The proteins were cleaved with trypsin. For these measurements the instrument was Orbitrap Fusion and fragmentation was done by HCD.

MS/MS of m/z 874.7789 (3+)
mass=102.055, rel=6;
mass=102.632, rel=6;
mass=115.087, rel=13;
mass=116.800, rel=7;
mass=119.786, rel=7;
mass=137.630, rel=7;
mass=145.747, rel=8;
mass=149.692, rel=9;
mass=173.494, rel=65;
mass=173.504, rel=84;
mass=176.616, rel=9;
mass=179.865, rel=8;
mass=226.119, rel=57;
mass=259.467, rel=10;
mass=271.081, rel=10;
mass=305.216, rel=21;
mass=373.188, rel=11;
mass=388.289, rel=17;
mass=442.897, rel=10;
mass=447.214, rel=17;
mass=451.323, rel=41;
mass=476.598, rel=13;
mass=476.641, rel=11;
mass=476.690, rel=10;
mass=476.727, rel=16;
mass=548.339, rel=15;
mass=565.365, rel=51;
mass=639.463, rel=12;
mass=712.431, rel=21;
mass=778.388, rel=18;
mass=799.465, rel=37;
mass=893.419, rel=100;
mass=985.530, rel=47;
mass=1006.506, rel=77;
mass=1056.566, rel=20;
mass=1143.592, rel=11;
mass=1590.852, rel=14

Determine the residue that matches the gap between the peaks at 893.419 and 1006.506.
Gap 113.087: leucine or isoleucine (L/I), residue mass 113.084.

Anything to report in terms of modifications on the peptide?
Yes, record a TMTpro tag on K2 and a TMTpro tag on K18.

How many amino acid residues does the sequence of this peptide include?
18 residues in total.

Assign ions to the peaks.
imm. E 102.06
internal PQ 226.12
cleaved tag 305.22
internal PQF 373.19
b5++ 447.21
y1 451.32
b2 548.34
y2 565.37
y3 712.43
b4 778.39
y4 799.47
b5 893.42
y6 985.53
b6 1006.51
y7 1056.57
y8 1143.59

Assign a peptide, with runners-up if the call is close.
DK(+304.21)DDDLPQFTSAGESFNK(+304.21)
Chance of being right: 99%

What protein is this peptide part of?
Cytosol aminopeptidase (Lap3, Q9CPY7), residues 44 to 61.

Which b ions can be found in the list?
b2, b4, b5 and b6.

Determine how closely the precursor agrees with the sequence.
We calculate m/z 874.7775, so the error is +1.6 ppm.

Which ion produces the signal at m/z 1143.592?
m/z 1143.592 is due to y8, that is, the last 8 residues (SAGESFNK), charge 1+.